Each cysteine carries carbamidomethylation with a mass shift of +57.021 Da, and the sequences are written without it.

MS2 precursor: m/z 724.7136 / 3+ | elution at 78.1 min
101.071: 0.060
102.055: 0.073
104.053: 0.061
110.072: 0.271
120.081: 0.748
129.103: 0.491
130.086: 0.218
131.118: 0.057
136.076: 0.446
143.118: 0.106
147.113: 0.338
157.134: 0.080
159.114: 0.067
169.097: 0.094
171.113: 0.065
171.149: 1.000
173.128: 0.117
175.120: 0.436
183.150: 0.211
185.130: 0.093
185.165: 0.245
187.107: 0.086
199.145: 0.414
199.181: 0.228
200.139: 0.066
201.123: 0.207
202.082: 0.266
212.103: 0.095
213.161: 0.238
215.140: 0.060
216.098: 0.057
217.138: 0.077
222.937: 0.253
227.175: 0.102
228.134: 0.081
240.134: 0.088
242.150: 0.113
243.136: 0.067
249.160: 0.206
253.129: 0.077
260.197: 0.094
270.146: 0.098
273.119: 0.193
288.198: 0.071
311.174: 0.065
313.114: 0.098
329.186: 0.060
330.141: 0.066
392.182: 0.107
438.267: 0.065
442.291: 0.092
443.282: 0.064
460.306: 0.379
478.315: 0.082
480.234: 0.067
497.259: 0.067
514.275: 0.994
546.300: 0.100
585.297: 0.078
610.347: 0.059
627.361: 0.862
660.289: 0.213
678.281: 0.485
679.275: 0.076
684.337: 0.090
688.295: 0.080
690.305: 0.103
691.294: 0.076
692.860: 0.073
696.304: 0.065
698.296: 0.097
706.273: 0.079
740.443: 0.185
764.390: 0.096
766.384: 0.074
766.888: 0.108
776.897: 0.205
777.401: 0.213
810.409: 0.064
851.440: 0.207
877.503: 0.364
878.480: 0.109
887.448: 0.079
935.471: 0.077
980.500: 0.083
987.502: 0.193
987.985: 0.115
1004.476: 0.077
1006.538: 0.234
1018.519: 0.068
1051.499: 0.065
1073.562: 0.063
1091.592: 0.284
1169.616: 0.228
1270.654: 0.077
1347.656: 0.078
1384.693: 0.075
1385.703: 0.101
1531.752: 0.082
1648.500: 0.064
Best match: VVSNAGLFNTYEHLLPGNAR
Conf.: high
Elemental formula: C97H150N28O29; Calculated monoisotopic mass: 2171.1124 Da; Precursor mass error: +3.0 ppm; Bonds covered: 12 of 19; From protein: All-trans-retinol 13,14-reductase (RETSAT, Q6NUM9); Residues: 350-369; Taxon: Homo sapiens
Assignments: imm E = 102.055, imm H = 110.072, imm F = 120.081, imm Y = 136.076, internal-GL-28 = 143.118, internal-VS-28 = 159.114, internal-VS-18 = 169.097, internal-GL = 171.113, a2 = 171.149, y1 = 175.120, internal-VS = 187.107, b2 = 199.145, internal-LL-28 = 199.181, internal-SN = 202.082, internal-NT = 216.098, internal-LL = 227.175, internal-AGL = 242.150, internal-SNA = 273.119, internal-SNAG = 330.141, y5 = 514.275, y10^2 = 585.297, y6 = 627.361, y12-17^2 = 684.337, y12^2 = 692.860, y7 = 740.443, b14-18^2 = 764.390, y13^2 = 766.384, y13^2+i = 766.888, y15^2 = 851.440, y8 = 877.503, y17-17^2 = 935.471, y18^2 = 987.502, y9 = 1006.538, y10 = 1169.616, y11 = 1270.654, y12 = 1384.693, y12+i = 1385.703, y13 = 1531.752

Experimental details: The sample was prepared from Homo sapiens. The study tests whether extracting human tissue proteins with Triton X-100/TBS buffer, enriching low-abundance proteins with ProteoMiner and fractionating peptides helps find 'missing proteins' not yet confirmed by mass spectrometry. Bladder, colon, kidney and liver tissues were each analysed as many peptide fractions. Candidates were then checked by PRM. Sample details: material: liver tissue; method: LC-MS/MS, Q Exactive HF. The method of fragmentation was HCD.